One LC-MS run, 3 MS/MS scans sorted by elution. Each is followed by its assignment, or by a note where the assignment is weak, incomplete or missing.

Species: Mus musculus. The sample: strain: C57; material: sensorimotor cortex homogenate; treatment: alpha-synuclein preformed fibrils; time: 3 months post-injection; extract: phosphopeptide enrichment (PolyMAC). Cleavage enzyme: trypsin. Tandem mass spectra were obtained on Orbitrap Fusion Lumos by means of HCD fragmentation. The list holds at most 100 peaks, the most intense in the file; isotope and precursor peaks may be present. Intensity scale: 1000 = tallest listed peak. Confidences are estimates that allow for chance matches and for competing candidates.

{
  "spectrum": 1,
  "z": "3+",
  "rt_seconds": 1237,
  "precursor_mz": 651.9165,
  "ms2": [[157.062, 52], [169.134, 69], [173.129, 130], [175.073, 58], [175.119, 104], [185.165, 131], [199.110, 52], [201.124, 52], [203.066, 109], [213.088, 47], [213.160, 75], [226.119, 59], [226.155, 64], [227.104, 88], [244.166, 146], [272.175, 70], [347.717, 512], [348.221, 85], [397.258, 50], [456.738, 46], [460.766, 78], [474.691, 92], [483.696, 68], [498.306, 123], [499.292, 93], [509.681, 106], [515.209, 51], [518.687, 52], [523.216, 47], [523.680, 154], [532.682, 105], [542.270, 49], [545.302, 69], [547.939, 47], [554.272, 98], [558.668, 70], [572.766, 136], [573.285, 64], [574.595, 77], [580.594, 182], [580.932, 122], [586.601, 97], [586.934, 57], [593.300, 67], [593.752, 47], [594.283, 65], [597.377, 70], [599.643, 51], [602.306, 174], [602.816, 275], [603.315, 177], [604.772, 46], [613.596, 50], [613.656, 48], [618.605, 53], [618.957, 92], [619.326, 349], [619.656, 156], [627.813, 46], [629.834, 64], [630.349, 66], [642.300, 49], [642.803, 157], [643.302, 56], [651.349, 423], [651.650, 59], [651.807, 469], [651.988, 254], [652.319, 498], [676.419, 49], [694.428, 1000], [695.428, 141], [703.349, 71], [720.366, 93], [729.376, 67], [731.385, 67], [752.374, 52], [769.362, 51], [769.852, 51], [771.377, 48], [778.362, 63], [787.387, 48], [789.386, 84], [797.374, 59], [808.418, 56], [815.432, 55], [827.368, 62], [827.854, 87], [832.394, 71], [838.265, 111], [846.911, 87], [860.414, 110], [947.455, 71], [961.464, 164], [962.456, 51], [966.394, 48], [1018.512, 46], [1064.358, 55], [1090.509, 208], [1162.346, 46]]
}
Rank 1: SDDS[Phospho]KS[Phospho]SS[Phospho]PEPVTHLK
Confidence: 0.30
Runners-up: SDDS[Phospho]KSS[Phospho]S[Phospho]PEPVTHLK 0.25; SDDSKS[Phospho]S[Phospho]S[Phospho]PEPVTHLK 0.20; SDDS[Phospho]KS[Phospho]S[Phospho]SPEPVTHLK 0.10
Organism: Mus musculus | Observed mass: 1952.728 Da
Annotated peaks for the first candidate: 175.073 -> a2; 203.066 -> b2; 347.717 -> y6^2; 348.221 -> y6^2+i; 397.258 -> y3; 460.766 -> y8^2; 498.306 -> y4; 515.209 -> b5-H3PO4; 597.377 -> y5; 676.419 -> y6-H2O; 694.428 -> y6; 695.428 -> y6+i; 1162.346 -> b10-H3PO4

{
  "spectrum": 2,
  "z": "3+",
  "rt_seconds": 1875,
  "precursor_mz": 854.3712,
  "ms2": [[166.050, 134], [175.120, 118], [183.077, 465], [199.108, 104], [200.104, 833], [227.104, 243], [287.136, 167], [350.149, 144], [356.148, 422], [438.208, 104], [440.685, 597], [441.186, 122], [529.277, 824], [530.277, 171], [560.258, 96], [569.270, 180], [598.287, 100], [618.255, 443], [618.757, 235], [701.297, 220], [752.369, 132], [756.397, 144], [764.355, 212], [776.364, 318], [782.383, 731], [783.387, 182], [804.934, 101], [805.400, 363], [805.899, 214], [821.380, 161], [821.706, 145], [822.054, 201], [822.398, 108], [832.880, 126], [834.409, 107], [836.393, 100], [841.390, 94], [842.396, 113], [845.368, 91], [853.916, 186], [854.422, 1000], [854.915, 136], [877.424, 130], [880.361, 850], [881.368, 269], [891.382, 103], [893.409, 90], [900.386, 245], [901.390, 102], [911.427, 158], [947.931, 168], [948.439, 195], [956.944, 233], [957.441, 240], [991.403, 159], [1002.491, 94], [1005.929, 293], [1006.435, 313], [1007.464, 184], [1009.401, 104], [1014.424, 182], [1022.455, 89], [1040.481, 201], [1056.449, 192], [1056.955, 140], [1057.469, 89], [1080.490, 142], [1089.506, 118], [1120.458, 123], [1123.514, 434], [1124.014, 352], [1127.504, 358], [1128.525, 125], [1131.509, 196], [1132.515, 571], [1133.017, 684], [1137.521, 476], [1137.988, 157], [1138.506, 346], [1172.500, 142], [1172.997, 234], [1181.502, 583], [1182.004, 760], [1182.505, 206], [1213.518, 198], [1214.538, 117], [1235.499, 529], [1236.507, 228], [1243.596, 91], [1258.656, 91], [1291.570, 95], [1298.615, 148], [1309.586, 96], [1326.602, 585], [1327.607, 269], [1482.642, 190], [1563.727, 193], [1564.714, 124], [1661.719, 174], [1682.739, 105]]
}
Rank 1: AQSYTPDHPSELPEEPSS[Phospho]PQER
Confidence: 0.95
Runners-up: none found
Mods: phosphorylation on S18 | Organism: Mus musculus | Observed mass: 2560.092 Da
Annotated peaks: 175.120 -> y1; 183.077 -> b2-NH3; 199.108 -> internal TP; 200.104 -> b2; 227.104 -> internal PE; 287.136 -> b3; 350.149 -> internal PDH; 356.148 -> internal PEE; 440.685 -> y7^2; 441.186 -> y7^2+i; 529.277 -> y4; 530.277 -> y4+i; 569.270 -> y10-H3PO4^2; 618.255 -> y10^2; 618.757 -> y10^2+i; 782.383 -> y7-H3PO4; 783.387 -> y7-H3PO4+i; 880.361 -> y7; 881.368 -> y7+i; 891.382 -> y15-NH3^2; 900.386 -> b8; 901.390 -> b8+i; 911.427 -> y8-H3PO4; 956.944 -> y17-H3PO4^2; 957.441 -> y17-H3PO4^2+i; 991.403 -> y8-H2O; 1005.929 -> y17^2; 1006.435 -> y17^2+i; 1007.464 -> y18-H3PO4^2; 1009.401 -> y8; 1056.449 -> y18^2; 1056.955 -> y18^2+i; 1080.490 -> b20-H3PO4^2; 1120.458 -> b20-H2O^2; 1132.515 -> y20-H3PO4^2; 1133.017 -> y20-H3PO4^2+i; 1137.521 -> y10-H3PO4; 1137.988 -> y19^2; 1172.500 -> y20-H2O^2; 1172.997 -> y20-NH3^2; 1181.502 -> y20^2; 1182.004 -> y20^2+i; 1182.505 -> y20^2+2i; 1213.518 -> b11; 1235.499 -> y10; 1236.507 -> y10+i; 1298.615 -> a12; 1309.586 -> b12-NH3; 1326.602 -> b12; 1327.607 -> b12+i; 1563.727 -> y14-H3PO4; 1661.719 -> y14

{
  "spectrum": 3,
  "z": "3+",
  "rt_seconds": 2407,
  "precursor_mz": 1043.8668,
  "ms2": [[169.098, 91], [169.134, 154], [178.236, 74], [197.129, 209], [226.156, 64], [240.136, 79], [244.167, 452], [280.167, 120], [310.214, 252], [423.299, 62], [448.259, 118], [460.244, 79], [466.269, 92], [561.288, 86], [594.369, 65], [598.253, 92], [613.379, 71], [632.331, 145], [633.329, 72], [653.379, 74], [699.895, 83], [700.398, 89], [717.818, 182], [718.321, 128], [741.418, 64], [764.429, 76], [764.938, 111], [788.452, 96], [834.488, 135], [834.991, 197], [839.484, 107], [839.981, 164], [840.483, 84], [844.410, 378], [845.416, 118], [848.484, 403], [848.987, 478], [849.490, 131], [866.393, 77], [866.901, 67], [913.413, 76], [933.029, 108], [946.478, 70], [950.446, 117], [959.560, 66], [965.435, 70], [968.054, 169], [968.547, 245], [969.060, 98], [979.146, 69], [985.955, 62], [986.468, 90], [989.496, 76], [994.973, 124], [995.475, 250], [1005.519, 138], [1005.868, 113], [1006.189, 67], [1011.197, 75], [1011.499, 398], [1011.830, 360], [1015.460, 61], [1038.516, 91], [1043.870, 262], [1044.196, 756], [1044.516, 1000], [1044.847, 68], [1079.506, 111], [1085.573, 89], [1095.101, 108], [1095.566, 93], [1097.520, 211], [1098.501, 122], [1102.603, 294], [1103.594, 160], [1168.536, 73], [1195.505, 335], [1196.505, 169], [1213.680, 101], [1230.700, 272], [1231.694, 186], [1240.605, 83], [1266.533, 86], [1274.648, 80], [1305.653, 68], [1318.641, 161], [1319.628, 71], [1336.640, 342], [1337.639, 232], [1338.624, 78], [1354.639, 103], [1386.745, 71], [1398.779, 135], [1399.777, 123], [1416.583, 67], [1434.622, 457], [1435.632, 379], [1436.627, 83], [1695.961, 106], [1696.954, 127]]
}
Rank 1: PVLLNNHSNLKPAPTVPAAPSS[Phospho]PDATSEPK
Confidence: 0.90
Runners-up: PVLLNNHSNLKPAPTVPAAPS[Phospho]SPDATSEPK 0.05
Mods: phosphorylation on S22 | Organism: Mus musculus | Observed mass: 3128.579 Da
Annotated peaks for the first candidate: 169.098 -> internal PA; 169.134 -> a2; 197.129 -> b2; 226.156 -> y2-H2O; 240.136 -> internal PAA; 244.167 -> y2; 310.214 -> b3; 423.299 -> b4; 460.244 -> y4; 466.269 -> internal PAPTV; 561.288 -> y5; 598.253 -> y11^2; 632.331 -> y6; 633.329 -> y6+i; 699.895 -> b13^2; 700.398 -> b13^2+i; 717.818 -> y14^2; 718.321 -> y14^2+i; 788.452 -> b7; 839.484 -> b16-H2O^2; 839.981 -> b16-NH3^2; 840.483 -> b16-NH3^2+i; 844.410 -> y8; 845.416 -> y8+i; 848.484 -> b16^2; 848.987 -> b16^2+i; 849.490 -> b16^2+2i; 866.393 -> y17^2; 866.901 -> y17^2+i; 950.446 -> y19^2; 968.054 -> b19^2; 968.547 -> b19^2+i; 1011.197 -> prec-H3PO4^3; 1043.870 -> prec^3; 1044.196 -> prec^3+i; 1085.573 -> b10-NH3; 1097.520 -> y11-H3PO4; 1102.603 -> b10; 1168.536 -> y12-H3PO4; 1195.505 -> y11; 1196.505 -> y11+i; 1213.680 -> b11-NH3; 1230.700 -> b11; 1231.694 -> b11+i; 1240.605 -> b24-H2O^2; 1266.533 -> y12; 1336.640 -> y14-H3PO4; 1337.639 -> y14-H3PO4+i; 1398.779 -> b13; 1399.777 -> b13+i; 1434.622 -> y14; 1435.632 -> y14+i; 1436.627 -> y14+2i; 1695.961 -> b16; 1696.954 -> b16+i